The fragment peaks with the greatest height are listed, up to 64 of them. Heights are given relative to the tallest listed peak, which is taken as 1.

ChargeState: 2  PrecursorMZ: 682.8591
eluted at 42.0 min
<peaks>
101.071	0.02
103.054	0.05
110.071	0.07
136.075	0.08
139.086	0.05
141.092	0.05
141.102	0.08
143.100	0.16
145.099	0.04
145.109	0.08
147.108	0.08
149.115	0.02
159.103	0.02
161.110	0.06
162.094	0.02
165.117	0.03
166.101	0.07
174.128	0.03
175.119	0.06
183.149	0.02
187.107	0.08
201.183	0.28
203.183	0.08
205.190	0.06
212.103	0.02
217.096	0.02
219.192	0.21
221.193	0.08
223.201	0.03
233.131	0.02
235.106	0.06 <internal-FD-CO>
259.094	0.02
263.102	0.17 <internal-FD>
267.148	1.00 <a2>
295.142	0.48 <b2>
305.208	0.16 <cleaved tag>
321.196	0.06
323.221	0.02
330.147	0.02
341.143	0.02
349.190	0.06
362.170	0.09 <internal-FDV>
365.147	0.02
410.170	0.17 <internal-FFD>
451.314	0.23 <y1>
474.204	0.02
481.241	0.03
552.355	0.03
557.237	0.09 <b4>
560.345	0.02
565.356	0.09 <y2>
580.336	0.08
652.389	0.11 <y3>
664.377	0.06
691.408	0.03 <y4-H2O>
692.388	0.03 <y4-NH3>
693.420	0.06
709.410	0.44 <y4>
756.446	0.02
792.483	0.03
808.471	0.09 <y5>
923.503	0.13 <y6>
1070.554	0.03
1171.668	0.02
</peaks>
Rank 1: FFFDVGSNK[iTRAQ8plex]
Reliability: 0.99
Next best: n/a
Monoisotopic mass: 1363.7079 Da | Mass error: -3.1 ppm | Matched intensity: 56% | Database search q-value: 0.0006 | Neutral mass: 1363.704 Da

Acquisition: Peptides were generated by digestion with trypsin. The measurements were made on Q Exactive.